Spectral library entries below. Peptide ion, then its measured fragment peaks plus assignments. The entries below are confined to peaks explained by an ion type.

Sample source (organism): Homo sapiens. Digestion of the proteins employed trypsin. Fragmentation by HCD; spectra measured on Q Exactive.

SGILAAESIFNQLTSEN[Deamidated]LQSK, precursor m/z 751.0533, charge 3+
101.071; 15 <imm(Q)>
102.055; 13 <imm(E)>
120.081; 53 <imm(F)>
129.102; 27 <y1-H2O>
147.113; 14 <y1>
173.129; 16 <internal SI-CO>
201.087; 13 <internal AE>
201.123; 14 <internal SI>
214.154; 10 <internal QL-CO>
234.145; 23 <y2>
242.150; 11 <internal QL>
243.109; 11 <internal NQ>
258.145; 48 <b3>
262.118; 10 <internal FN>
329.181; 10 <internal LQS>
345.177; 11 <y3-NH3>
362.203; 12 <y3>
371.228; 11 <b4>
442.265; 15 <b5>
475.288; 12 <y4>
590.316; 15 <y5>
642.343; 10 <b7>
711.363; 10 <b8-H2O>
719.353; 18 <y6>
806.386; 46 <y7>
907.435; 100 <y8>
1020.519; 37 <y9>
1131.548; 10 <y10-NH3>
1262.620; 10 <y11>
1409.691; 12 <y12>
Conf.: 98%